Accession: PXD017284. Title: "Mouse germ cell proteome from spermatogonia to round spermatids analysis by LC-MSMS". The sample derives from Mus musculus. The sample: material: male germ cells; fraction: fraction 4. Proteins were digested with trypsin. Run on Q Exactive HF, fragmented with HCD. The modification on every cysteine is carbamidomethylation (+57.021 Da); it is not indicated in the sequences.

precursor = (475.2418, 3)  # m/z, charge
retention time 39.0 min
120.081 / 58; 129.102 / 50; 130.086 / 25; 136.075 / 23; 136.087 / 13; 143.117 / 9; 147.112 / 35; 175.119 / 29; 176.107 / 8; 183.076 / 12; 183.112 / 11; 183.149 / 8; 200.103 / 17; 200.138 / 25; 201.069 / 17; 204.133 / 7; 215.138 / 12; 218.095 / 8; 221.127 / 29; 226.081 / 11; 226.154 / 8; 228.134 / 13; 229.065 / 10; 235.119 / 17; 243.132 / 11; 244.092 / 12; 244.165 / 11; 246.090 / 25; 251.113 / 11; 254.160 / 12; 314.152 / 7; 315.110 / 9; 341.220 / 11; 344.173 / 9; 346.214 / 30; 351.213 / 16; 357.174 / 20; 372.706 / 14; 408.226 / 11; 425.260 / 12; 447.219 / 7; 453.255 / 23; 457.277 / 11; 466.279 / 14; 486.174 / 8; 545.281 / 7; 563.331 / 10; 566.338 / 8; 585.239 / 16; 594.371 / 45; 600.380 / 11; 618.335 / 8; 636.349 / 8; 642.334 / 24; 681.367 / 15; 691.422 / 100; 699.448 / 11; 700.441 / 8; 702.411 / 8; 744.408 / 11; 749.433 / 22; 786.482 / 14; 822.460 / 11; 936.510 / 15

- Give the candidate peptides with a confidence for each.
  1. MNLENMPPRPPK, 0.99

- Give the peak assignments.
  147.112  y1
244.165  y2
341.220  y3
594.371  y5
691.422  y6
346.214  y6++
822.460  y7
936.510  y8
246.090  b2
129.102  y1-H2O
130.086  y1-NH3
226.154  y2-H2O
229.065  b2-NH3
218.095  a2
351.213  int. PPR
357.174  int. NLE
Probable second peptide in the scan: RPGAALDPGCVIAK, 3+, precursor 475.59. Ions: b2 254.160, b5 453.255, b6 566.338, b7 681.367, y7 744.408